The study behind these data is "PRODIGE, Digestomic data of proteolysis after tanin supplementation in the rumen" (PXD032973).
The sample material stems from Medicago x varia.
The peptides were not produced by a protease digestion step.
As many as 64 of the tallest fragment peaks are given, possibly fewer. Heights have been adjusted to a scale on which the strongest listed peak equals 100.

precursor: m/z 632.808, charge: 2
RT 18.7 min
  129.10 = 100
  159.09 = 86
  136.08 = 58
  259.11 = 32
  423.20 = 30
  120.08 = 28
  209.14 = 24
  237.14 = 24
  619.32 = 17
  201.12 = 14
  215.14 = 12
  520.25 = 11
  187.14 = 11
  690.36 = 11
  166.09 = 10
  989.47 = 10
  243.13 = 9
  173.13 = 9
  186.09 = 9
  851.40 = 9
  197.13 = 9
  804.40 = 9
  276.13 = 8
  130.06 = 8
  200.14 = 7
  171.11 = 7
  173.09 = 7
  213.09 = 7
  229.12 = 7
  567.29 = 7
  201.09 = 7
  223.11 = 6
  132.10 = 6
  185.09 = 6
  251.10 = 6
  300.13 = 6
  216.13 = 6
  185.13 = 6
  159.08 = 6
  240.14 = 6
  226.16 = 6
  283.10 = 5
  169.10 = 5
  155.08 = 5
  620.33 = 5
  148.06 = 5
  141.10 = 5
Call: HVADPVANNAWA, almost certain, 99%
Observed mass: 1263.601 Da
Residues the ladder does not order: H1-V2, A3-D4, N9-A10, W11-A12
Labelled peaks: 276.13 -> y2 +WA, 237.14 -> b2 +HV, 423.20 -> b4 +AD, 520.25 -> b5 +P, 619.32 -> b6 +V, 690.36 -> b7 +A, 804.40 -> b8 +N, 989.47 -> b10 +NA, 209.14 -> a2, 300.13 -> internal ANN, 567.29 -> internal PVANNA, 159.09 -> immonium W